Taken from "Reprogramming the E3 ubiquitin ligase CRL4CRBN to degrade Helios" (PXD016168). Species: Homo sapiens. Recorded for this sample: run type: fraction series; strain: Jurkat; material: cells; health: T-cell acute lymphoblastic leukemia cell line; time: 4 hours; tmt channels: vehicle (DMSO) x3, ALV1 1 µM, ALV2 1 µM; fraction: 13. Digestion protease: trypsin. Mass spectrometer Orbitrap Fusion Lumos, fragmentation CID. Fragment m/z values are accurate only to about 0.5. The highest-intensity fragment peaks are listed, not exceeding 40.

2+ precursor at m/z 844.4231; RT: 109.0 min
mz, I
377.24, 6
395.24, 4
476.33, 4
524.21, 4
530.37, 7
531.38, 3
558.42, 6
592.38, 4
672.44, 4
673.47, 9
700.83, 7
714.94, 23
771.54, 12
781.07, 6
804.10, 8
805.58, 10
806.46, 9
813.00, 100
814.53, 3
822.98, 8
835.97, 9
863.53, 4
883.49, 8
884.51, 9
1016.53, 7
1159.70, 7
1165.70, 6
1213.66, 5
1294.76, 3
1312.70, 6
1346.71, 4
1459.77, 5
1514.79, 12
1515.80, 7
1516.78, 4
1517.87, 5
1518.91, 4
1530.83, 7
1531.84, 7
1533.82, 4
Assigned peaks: {"395.24": "y_3 +GYR", "524.21": "y_4 +E", "883.49": "y_7 +ETE", "476.33": "b_2 +[+229.1629]-FV", "805.58": "b_5 +TLD", "1294.76": "y_11-NH3", "672.44": "b_4-H2O", "673.47": "b_4-NH3"}
Rank 1: [+229.1629]-FVTLDETEEGYR
Estimated confidence: 0.85
Next best: something else (confidence 0.15)
Modified residues: a TMT 6/10/11-plex tag on the N-terminus | Molecular formula: C72[13C]4H115N16[15N]O26 | Bonds covered: 4 of 11 | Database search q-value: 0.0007 | Protein: Carnitine O-palmitoyltransferase 1, liver isoform (CPT1A, P50416) | Observed mass: 1686.832 Da | Residues whose order the peaks leave open: F1-V2, T3-D5, E6-E8, G10-R12